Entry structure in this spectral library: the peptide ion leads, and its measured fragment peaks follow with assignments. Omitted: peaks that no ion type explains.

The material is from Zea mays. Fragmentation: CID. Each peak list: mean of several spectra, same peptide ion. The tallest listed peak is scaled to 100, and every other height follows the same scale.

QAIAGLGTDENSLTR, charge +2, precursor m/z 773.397
296.16 16 b3-NH3
313.18 34 b3
367.19 19 b4-NH3
424.21 46 b5-NH3
476.28 8 y4
537.29 13 b6-NH3
581.78 7 y11++
590.32 12 y5
594.31 7 b7-NH3
617.30 13 y12++
673.84 12 y13++
719.36 17 y6
764.38 59 prec-H2O++
834.38 24 y7
935.43 27 y8
974.44 12 y9-H2O
992.45 100 y9
1105.53 19 y10
1162.56 41 y11
1233.59 35 y12
1346.68 14 y13
Reliability: 99%

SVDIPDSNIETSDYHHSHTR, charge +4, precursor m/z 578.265
300.12 9 internal PDS
302.13 52 b3
387.22 19 a4
413.23 12 y3
414.16 22 internal PDSN
415.21 18 b4
469.22 30 y7++
482.24 10 y4-H2O
483.22 15 y4-NH3
500.25 79 y4
526.72 14 y8++
570.24 31 y9++
620.77 87 y10++
632.60 100 y16+++
637.30 69 y5
676.28 41 y11-H2O++
685.29 80 y11++
741.83 20 y12++
757.32 13 y6-NH3
774.35 29 y6
798.85 33 y13++
810.35 18 b8-H2O
828.37 26 b8
899.88 33 y15++
939.40 10 y16-H2O++
939.89 19 y16-NH3++
948.40 44 y16++
1052.44 15 y8
1369.58 14 y11
Reliability: 99%

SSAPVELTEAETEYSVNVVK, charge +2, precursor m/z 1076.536
326.17 17 internal PVE
442.22 26 b5
459.29 35 y4
553.25 23 b6-H2O
571.26 47 b6
645.38 39 y6
666.33 36 b7-H2O
684.35 69 b7
767.38 27 b8-H2O
785.39 38 b8
808.44 44 y7
896.43 24 b9-H2O
914.43 36 b9
937.49 22 y8
953.97 100 y17++
985.46 34 b10
989.49 29 y18++
1038.53 35 y9
1067.51 31 prec-H2O++
1114.51 18 b11
1167.57 30 y10
1238.61 33 y11
1367.65 16 y12
1468.70 17 y13
Reliability: 99%

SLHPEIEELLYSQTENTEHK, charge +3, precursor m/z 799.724
320.17 16 b3-H2O
338.18 44 b3
468.22 18 b8++
514.25 16 y4
524.76 31 b9++
537.24 26 y9++
581.30 22 b10++
618.77 49 y10++
628.30 27 y5
662.83 16 b11++
675.31 22 y11++
677.35 17 b6
711.34 17 internal PEIEEL
733.01 23 y18+++
733.34 39 y18+++ isotope
757.34 44 y6
793.71 21 prec-H2O+++
806.39 26 b7
858.38 80 y7
935.44 92 b8
969.42 18 y8-NH3
986.44 40 y8
1030.48 50 y17++
1048.52 100 b9
1073.47 90 y9
1161.60 64 b10
1236.54 41 y10
Reliability: 99%

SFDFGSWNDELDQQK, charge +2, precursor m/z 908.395
235.10 16 b2
350.13 82 b3
385.21 11 y3-H2O
403.22 29 y3
407.15 15 internal DFGS
469.20 32 a4
497.20 32 b4
518.25 75 y4
536.21 20 b5-H2O
554.22 38 b5
623.24 32 b6-H2O
631.33 46 y5
641.25 44 b6
733.82 60 y12++
760.37 35 y6
782.33 14 y13-H2O++
782.83 17 y13-NH3++
791.33 56 y13++
799.33 20 a7
809.31 38 b7-H2O
827.32 26 b7
875.40 57 y7
899.38 49 prec-H2O++
899.88 66 prec-NH3++
941.36 16 b8
989.44 100 y8
1175.52 48 y9
1262.55 36 y10
1319.57 47 y11
Reliability: 99%